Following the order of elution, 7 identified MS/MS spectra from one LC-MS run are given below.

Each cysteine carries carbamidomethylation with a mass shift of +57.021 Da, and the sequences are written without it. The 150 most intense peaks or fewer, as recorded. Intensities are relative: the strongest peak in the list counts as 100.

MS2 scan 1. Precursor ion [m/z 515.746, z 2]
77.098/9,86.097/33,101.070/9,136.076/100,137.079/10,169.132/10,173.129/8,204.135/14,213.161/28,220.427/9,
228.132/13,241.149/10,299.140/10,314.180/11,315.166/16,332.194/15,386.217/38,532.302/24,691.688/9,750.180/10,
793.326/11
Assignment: GDYYSIQGK (confidence 90%)
Chemical formula: C46H67N11O16
Assigned peaks: 86.097 (imm(L/I)) | 101.070 (imm(Q)) | 136.076 (imm(Y)) | 137.079 (imm(Y) 13C) | 204.135 (y2+) | 314.180 (y3-H2O+) | 315.166 (y3-NH3+) | 332.194 (y3+) | 532.302 (y5+)

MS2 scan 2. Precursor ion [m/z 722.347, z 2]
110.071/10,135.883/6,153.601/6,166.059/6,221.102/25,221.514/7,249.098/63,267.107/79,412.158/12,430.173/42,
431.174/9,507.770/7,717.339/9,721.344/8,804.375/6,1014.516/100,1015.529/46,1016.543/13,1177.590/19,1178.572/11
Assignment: EHYPLSNEEAVR (confidence 90%)
Chemical formula: C62H94N18O22
Assigned peaks: 110.071 (imm(H)) | 249.098 (b2-H2O+) | 267.107 (b2+) | 412.158 (b3-H2O+) | 430.173 (b3+) | 431.174 (b3+ 13C) | 507.770 (y9++) | 717.339 (y6+) | 804.375 (y7+) | 1014.516 (y9+) | 1015.529 (y9+ 13C) | 1177.590 (y10+)

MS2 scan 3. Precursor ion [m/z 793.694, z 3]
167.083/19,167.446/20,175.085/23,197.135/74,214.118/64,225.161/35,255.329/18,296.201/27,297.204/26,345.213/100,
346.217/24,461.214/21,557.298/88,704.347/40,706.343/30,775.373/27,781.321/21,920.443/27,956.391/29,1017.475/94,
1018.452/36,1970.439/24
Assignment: VNLTDGESMDVSNPSEFPDPTK (confidence 90%)
Chemical formula: C100H155N25O40S
Assigned peaks: 214.118 (b2+) | 345.213 (y3+) | 346.217 (y3+ 13C) | 557.298 (y5+) | 704.347 (y6+) | 920.443 (y8+) | 1017.475 (y9+)

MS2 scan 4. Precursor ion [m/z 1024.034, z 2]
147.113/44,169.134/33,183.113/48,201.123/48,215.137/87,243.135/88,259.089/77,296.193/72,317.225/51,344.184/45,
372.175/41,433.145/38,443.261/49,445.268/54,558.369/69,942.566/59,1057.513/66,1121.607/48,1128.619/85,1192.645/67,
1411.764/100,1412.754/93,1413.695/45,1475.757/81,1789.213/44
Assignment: VTIEEPSVADSM(ox)TILQGLK (confidence 90%)
Chemical formula: C88H151N21O32S
Assigned peaks: 147.113 (y1+) | 183.113 (b2-H2O+) | 201.123 (b2+) | 296.193 (b3-H2O+) | 317.225 (y3+) | 344.184 (int TIE) | 443.261 (b4+) | 558.369 (y5+) | 942.566 (y9-CH4SO+) | 1121.607 (y10+) | 1192.645 (y11+) | 1475.757 (y14+)

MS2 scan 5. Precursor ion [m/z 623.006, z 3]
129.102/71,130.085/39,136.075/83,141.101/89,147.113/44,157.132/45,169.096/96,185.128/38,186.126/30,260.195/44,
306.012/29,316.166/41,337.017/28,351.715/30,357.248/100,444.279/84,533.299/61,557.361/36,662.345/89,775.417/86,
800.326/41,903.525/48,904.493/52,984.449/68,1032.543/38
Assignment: IAGFDHDLDINVISPLK (confidence 90%)
Chemical formula: C85H135N21O26
Assigned peaks: 129.102 (y1-H2O+) | 130.085 (y1-NH3+) | 147.113 (y1+) | 157.132 (a2+) | 185.128 (b2+) | 260.195 (y2+) | 357.248 (y3+) | 444.279 (y4+) | 557.361 (y5+) | 984.449 (b9+)

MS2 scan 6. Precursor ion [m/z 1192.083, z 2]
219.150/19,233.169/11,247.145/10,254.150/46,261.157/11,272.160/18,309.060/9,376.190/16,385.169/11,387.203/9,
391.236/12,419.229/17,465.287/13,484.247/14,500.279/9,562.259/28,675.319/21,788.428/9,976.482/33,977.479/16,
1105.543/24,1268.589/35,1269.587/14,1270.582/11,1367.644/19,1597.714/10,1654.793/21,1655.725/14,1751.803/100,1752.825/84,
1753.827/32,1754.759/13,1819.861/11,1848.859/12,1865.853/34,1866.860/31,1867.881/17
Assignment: GTIFVNPGTEVYEGMIIGENSR (confidence 99%)
Chemical formula: C104H163N27O35S
Assigned peaks: 219.150 (int FV-CO) | 247.145 (int FV) | 254.150 (b3-H2O+) | 261.157 (int IF) | 272.160 (b3+) | 376.190 (y3+) | 385.169 (int PGTE) | 419.229 (b4+) | 500.279 (b5-H2O+) | 562.259 (y5+) | 675.319 (y12-H2O++) | 788.428 (y7+) | 976.482 (y9+) | 977.479 (y9+ 13C) | 1105.543 (y10+) | 1268.589 (y11+) | 1269.587 (y11+ 13C) | 1270.582 (y11+ 13C2) | 1367.644 (y12+) | 1654.793 (y15+) | 1751.803 (y16+) | 1848.859 (y17-NH3+) | 1865.853 (y17+) | 1866.860 (y17+ 13C)

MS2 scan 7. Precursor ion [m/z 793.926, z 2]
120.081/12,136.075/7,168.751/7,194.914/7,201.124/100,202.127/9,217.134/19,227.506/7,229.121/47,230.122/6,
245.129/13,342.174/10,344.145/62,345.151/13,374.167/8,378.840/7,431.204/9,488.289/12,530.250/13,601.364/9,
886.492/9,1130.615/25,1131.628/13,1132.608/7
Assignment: DIDIPFEGVINNIK (confidence 90%)
Chemical formula: C72H115N17O23
Assigned peaks: 120.081 (imm(F)) | 201.124 (a2+) | 202.127 (a2+ 13C) | 217.134 (int PF-CO) | 229.121 (b2+) | 230.122 (b2+ 13C) | 245.129 (int PF) | 342.174 (int INN) | 344.145 (b3+) | 345.151 (b3+ 13C) | 488.289 (y4+) | 601.364 (y5+) | 886.492 (y8+) | 1130.615 (y10+) | 1131.628 (y10+ 13C)

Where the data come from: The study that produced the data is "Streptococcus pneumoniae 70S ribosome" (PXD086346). Sample species: Streptococcus pneumoniae TIGR4. Sample conditions: strain: TIGR4; material: purified 70S ribosome; extract: in-gel trypsin digest, three gel slices. Digested with trypsin. Note that the instrument was Q Exactive HF.